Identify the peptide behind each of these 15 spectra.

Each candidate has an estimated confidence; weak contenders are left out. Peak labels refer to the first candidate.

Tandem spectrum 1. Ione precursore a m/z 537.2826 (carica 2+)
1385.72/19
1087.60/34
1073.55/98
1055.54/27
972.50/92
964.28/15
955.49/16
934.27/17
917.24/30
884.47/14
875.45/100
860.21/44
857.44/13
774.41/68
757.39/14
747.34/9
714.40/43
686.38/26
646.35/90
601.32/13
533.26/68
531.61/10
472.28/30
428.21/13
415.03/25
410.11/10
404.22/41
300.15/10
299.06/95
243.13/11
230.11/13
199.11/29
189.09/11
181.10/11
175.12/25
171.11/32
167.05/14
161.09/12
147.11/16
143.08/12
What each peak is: 175.12 y1 +R, 404.22 y4 +GAT, 533.26 y5 +E, 646.35 y6 +L, 774.41 y7 +Q, 875.45 y8 +T, 972.50 y9 +P, 199.11 b2 +TP, 300.15 b3 +T, 428.21 b4 +Q, 757.39 y7-NH3, 857.44 y8-H2O, 955.49 y9-NH3, 181.10 b2-H2O, 171.11 a2, 1073.55 precursor, 230.11 TQ internal, 243.13 LE internal
Plausible peptides:
1. TPTQLEGATR [very strong, 99%]
Formula: C44H76N14O17
Backbone bonds with an ion: 7 of 9
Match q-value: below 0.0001
Source protein: Metastasis-associated protein MTA2 (MTA2, O94776)
Protein's organism: Homo sapiens

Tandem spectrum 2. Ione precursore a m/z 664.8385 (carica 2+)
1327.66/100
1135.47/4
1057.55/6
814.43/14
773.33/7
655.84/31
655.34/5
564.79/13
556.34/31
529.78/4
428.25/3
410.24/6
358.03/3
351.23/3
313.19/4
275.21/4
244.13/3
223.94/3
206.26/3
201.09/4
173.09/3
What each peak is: 275.21 y2 +KK, 556.34 y5 +PPS, 814.43 y7 +EE, 1057.55 y9 +DK, 564.79 y10(2+) +A, 201.09 b2 +EA, 773.33 b7, 173.09 a2, 244.13 a3, 655.84 precursor-H2O(2+), 313.19 PSK internal
Plausible peptides:
1. EAADKEEPPSKK [strong, 90%]
Formula: C56H93N15O22
Backbone bonds with an ion: 5 of 11
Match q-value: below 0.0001
Source protein: Cleavage and polyadenylation specificity factor subunit 1 (CPSF1, Q10570)
Protein's organism: Homo sapiens

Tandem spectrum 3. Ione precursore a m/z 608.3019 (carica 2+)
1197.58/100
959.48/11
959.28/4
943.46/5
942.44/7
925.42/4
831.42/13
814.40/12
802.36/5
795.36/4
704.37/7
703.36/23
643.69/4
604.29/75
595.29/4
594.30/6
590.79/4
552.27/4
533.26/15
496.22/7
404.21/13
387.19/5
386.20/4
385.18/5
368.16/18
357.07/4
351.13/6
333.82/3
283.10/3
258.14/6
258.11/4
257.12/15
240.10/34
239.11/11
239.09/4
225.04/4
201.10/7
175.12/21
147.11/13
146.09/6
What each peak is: 147.11 y1 +K, 404.21 y3 +QE, 533.26 y4 +E, 604.29 y5 +A, 703.36 y6 +V, 831.42 y7 +Q, 959.48 y8 +Q, 257.12 b2 +QQ, 385.18 b3 +Q, 258.14 y2-H2O, 386.20 y3-H2O, 387.19 y3-NH3, 814.40 y7-NH3, 239.11 b2-H2O, 240.10 b2-NH3, 368.16 b3-NH3, 496.22 b4-NH3, 594.30 b5-H2O, 595.29 b5-NH3, 795.36 b7-NH3, 258.11 EQ internal
Plausible peptides:
1. QQQQVAEQEK [very strong, 99%]
Formula: C49H82N16O20
Backbone bonds with an ion: 7 of 9
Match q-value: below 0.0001
Source protein: Apoptosis-stimulating of p53 protein 2 (TP53BP2, Q13625)
Protein's organism: Homo sapiens

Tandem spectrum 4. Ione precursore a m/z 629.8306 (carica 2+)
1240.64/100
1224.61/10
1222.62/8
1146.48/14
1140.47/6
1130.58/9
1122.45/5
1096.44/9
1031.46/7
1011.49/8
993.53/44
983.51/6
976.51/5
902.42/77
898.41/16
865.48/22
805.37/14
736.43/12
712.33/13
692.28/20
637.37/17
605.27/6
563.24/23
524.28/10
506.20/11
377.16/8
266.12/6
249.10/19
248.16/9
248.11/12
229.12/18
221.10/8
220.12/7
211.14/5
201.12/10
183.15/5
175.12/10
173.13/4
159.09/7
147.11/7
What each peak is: 175.12 y1 +R, 524.28 y4 +SVY, 637.37 y5 +I, 736.43 y6 +V, 865.48 y7 +E, 993.53 y8 +Q, 1130.58 y9 +H, 266.12 b2 +QH, 976.51 y8-NH3, 248.11 b2-H2O, 249.10 b2-NH3, 377.16 b3-NH3, 506.20 b4-NH3, 605.27 b5-NH3
Plausible peptides:
1. QHQEVISVYR [very strong, 99%]
Formula: C55H87N17O17
Backbone bonds with an ion: 7 of 9
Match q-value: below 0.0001
Source protein: Ankycorbin (RAI14, Q9P0K7)
Protein's organism: Homo sapiens

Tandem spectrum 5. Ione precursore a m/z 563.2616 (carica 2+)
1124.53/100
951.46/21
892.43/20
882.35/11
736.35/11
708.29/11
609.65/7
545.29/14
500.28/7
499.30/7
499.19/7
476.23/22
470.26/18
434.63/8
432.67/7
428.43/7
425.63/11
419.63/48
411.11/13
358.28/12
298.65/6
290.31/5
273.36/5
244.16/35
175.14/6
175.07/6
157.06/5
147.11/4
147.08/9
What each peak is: 147.11 y1 +K, 244.16 y2 +P, 470.26 y4 +PE, 736.35 y6 +EH, 951.46 y9 +SGA, 476.23 y9(2+), 175.07 b2 +SS, 882.35 b9, 157.06 b2-H2O, 432.67 b9-H2O(2+), 147.08 a2
Plausible peptides:
1. SSSGAEHPEPK [very strong, 99%]
Formula: C46H72N14O19
Backbone bonds with an ion: 5 of 10
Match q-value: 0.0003
Source protein: Ras-associated and pleckstrin homology domains-containing protein 1 (RAPH1, Q70E73)
Protein's organism: Homo sapiens

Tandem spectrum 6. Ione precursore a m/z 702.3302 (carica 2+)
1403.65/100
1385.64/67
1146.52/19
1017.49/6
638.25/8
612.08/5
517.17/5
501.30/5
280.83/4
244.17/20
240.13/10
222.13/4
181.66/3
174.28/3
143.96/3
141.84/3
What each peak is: 244.17 y2 +PK, 501.30 y4 +EK, 1017.49 y8, 1146.52 y9 +E, 240.13 b2-H2O, 1403.65 precursor
Plausible peptides:
1. EKEEEEEEKPK [strong, 90%]
Formula: C58H94N14O26
Backbone bonds with an ion: 4 of 10
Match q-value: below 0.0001
Source protein: Caldesmon (CALD1, Q05682)
Protein's organism: Homo sapiens

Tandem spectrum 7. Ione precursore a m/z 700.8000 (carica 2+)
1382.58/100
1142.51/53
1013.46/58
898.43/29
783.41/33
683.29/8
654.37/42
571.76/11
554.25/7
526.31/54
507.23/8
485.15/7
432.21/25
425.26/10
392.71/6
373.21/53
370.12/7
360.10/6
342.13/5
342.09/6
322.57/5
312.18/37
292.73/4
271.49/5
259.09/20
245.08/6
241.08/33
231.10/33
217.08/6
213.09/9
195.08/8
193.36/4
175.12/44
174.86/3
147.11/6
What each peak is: 175.12 y1 +R, 312.18 y2 +H, 425.26 y3 +L, 526.31 y4 +T, 654.37 y5 +Q, 783.41 y6 +E, 898.43 y7 +D, 1013.46 y8 +D, 507.23 y8(2+), 1142.51 y9 +E, 571.76 y9(2+), 259.09 b2 +EE, 241.08 b2-H2O, 370.12 b3-H2O, 485.15 b4-H2O, 231.10 a2, 217.08 ED-CO internal, 245.08 ED internal, 342.09 EDD-H2O internal, 360.10 EDD internal
Plausible peptides:
1. EEEDDEQTLHR [very strong, 99%]
Formula: C55H85N17O26
Backbone bonds with an ion: 9 of 10
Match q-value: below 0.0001
Source protein: Immunoglobulin-binding protein 1 (IGBP1, P78318)
Protein's organism: Homo sapiens

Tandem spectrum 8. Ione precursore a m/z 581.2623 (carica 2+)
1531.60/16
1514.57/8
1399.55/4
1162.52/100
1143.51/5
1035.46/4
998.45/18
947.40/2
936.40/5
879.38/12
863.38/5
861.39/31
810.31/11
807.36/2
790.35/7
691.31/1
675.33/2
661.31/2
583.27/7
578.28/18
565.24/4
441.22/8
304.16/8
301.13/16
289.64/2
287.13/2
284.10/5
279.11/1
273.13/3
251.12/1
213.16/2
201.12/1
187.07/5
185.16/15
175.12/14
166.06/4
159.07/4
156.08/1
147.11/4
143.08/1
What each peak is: 175.12 y1 +R, 304.16 y2 +E, 661.31 y5 +EVE, 790.35 y6 +E, 861.39 y7 +A, 998.45 y8 +H, 301.13 b2 +YH, 287.13 y2-NH3, 273.13 a2
Plausible peptides:
1. YHAEEVEER [very strong, 99%]
Formula: C49H72N14O19
Backbone bonds with an ion: 6 of 8
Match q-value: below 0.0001
Source protein: Zinc finger CCHC domain-containing protein 8 (ZCCHC8, Q6NZY4)
Protein's organism: Homo sapiens

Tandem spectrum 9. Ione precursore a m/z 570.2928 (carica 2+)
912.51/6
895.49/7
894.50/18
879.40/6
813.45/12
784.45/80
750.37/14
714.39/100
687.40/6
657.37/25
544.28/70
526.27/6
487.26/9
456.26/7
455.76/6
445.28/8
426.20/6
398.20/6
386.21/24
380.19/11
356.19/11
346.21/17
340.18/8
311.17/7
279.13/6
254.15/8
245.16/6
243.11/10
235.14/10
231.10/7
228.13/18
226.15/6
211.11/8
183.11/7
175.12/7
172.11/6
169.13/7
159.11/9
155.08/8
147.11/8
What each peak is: 175.12 y1 +R, 386.21 y4 +PGG, 487.26 y5 +T, 544.28 y6 +G, 657.37 y7 +L, 714.39 y8 +G, 813.45 y9 +V, 455.76 y10(2+) +P, 426.20 b5, 526.27 y6-H2O, 398.20 a5, 155.08 GP internal, 228.13 GLG internal, 254.15 GPV internal, 311.17 GPVG internal, 456.26 y10(2+) M+1
Plausible peptides:
1. GDGPVGLGTPGGR [very strong, 99%]
Formula: C47H78N16O17
Backbone bonds with an ion: 8 of 12
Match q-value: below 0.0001
Source protein: Sodium- and chloride-dependent creatine transporter 1 (SLC6A8, P48029)
Protein's organism: Homo sapiens

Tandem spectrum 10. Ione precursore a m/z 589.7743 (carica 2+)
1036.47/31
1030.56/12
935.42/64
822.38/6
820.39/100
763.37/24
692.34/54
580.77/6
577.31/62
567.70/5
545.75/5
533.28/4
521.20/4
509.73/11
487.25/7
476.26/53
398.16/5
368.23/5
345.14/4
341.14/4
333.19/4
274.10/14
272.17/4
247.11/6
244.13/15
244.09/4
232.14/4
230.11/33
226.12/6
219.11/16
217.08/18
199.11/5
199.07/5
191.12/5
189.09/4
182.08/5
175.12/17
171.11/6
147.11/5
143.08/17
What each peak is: 175.12 y1 +R, 232.14 y2 +G, 476.26 y4 +PF, 577.31 y5 +T, 692.34 y6 +D, 763.37 y7 +A, 820.39 y8 +G, 935.42 y9 +D, 1036.47 y10 +T, 143.08 b2 +AA, 244.13 b3 +T, 509.73 y10-H2O(2+), 226.12 b3-H2O, 341.14 b4-H2O, 398.16 b5-H2O, 171.11 TP-CO internal, 189.09 TD-CO internal, 199.07 TD-H2O internal, 199.11 TP internal, 217.08 TD internal, 244.09 DGA internal, 274.10 TDG internal, 345.14 ATDG internal
Plausible peptides:
1. AATDGADTPFGR [very strong, 99%]
Formula: C49H75N15O19
Backbone bonds with an ion: 9 of 11
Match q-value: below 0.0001
Source protein: RelA-associated inhibitor (PPP1R13L, Q8WUF5)
Protein's organism: Homo sapiens

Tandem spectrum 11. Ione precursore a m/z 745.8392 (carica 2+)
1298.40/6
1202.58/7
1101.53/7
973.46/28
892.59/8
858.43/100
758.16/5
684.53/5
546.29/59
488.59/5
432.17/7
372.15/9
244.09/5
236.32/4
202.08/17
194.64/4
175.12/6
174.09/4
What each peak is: 546.29 y5, 858.43 y8 +PSQ, 973.46 y9 +D, 1101.53 y10 +Q, 1202.58 y11 +T, 202.08 b2 +NS, 372.15 b4-H2O, 174.09 a2, 244.09 QD internal, 432.17 STQD internal
Plausible peptides:
1. NSSTQDPSQPNSTK [strong, 90%]
Formula: C58H95N19O27
Backbone bonds with an ion: 6 of 13
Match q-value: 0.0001
Source protein: Ligand-dependent corepressor (LCOR, Q96JN0)
Protein's organism: Homo sapiens

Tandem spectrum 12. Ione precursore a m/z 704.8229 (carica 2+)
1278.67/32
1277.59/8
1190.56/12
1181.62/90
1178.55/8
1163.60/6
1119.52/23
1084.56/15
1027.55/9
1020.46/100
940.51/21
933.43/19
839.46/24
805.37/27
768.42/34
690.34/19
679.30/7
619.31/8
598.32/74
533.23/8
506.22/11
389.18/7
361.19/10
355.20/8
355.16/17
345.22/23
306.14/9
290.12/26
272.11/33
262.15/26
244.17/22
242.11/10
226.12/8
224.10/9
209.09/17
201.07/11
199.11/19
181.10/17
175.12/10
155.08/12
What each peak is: 175.12 y1 +R, 262.15 y2 +S, 506.22 y4 +ED, 619.31 y5 +I, 690.34 y6 +A, 805.37 y7 +D, 933.43 y8 +Q, 1020.46 y9 +S, 1119.52 y10 +V, 1190.56 y11 +A, 1277.59 y12 +S, 290.12 b3 +MSA, 389.18 b4 +V, 201.07 b2-H2O, 272.11 b3-H2O, 361.19 a4
Plausible peptides:
1. MSAVSQDAIEDSR [very strong, 99%]
Formula: C55H93N17O24S
Backbone bonds with an ion: 11 of 12
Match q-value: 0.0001
Source protein: Ubiquitin carboxyl-terminal hydrolase 36 (USP36, Q9P275)
Protein's organism: Homo sapiens

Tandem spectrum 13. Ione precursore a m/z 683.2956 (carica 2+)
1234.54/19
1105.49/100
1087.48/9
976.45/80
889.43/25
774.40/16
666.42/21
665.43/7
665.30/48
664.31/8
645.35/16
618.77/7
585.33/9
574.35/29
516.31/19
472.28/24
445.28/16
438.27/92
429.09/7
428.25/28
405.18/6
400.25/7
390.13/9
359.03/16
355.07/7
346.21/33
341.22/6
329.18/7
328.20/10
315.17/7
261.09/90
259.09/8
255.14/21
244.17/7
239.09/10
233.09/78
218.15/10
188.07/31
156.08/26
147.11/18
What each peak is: 147.11 y1 +K, 218.15 y2 +A, 346.21 y3 +Q, 445.28 y4 +V, 516.31 y5 +A, 645.35 y6 +E, 774.40 y7 +E, 889.43 y8 +D, 976.45 y9 +S, 1105.49 y10 +E, 1234.54 y11 +E, 261.09 b2 +ME, 390.13 b3 +E, 328.20 y3-H2O, 329.18 y3-NH3, 428.25 y4-NH3, 1087.48 y10-H2O, 233.09 a2, 259.09 EE internal
Plausible peptides:
1. MEESDEEAVQAK [very strong, 99%]
Formula: C54H88N14O25S
Backbone bonds with an ion: 11 of 11
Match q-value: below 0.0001
Source protein: Lysine-specific demethylase 2A (KDM2A, Q9Y2K7)
Protein's organism: Homo sapiens

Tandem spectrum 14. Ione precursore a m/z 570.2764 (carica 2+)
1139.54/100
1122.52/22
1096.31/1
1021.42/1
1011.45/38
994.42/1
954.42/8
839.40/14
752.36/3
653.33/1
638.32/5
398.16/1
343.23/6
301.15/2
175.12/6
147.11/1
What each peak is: 175.12 y1 +R, 638.32 y5, 752.36 y6 +N, 839.40 y7 +S, 954.42 y8 +D, 1011.45 y9 +G, 301.15 b3 +KGD, 994.42 y9-NH3, 1139.54 precursor
Plausible peptides:
1. KGDSNSYNVR [very strong, 99%]
Formula: C46H74N16O18
Backbone bonds with an ion: 6 of 9
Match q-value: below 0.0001
Source protein: Ephrin type-A receptor 2 (EPHA2, P29317)
Protein's organism: Homo sapiens

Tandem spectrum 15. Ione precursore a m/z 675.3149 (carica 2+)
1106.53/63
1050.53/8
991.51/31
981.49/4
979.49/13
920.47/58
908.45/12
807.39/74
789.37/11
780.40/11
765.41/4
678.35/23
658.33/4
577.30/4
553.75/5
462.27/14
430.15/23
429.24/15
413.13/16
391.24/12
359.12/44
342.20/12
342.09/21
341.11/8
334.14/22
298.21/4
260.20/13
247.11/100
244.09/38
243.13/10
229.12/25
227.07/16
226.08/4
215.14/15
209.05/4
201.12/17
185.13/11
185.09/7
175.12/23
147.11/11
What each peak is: 147.11 y1 +K, 260.20 y2 +I, 391.24 y3 +M, 462.27 y4 +A, 577.30 y5 +D, 678.35 y6 +T, 807.39 y7 +E, 920.47 y8 +I, 991.51 y9 +A, 1106.53 y10 +D, 244.09 b2 +DQ, 359.12 b3 +D, 430.15 b4 +A, 789.37 y7-H2O, 226.08 b2-H2O, 227.07 b2-NH3, 341.11 b3-H2O, 342.09 b3-NH3, 413.13 b4-NH3, 185.13 AI internal, 215.14 IE-CO internal, 243.13 IE internal
Plausible peptides:
1. DQDAIETDAMIK [very strong, 99%]
Formula: C55H92N14O23S
Backbone bonds with an ion: 10 of 11
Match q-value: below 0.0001
Source protein: Replication factor C subunit 1 (RFC1, P35251)
Protein's organism: Homo sapiens

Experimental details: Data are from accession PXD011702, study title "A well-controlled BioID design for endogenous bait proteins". Sample origin: Homo sapiens. The enzyme used for digestion was trypsin. Which instrument? Q Exactive. These are deconvoluted peaks, so an ion of higher charge, the precursor included, can appear at its 1+ m/z.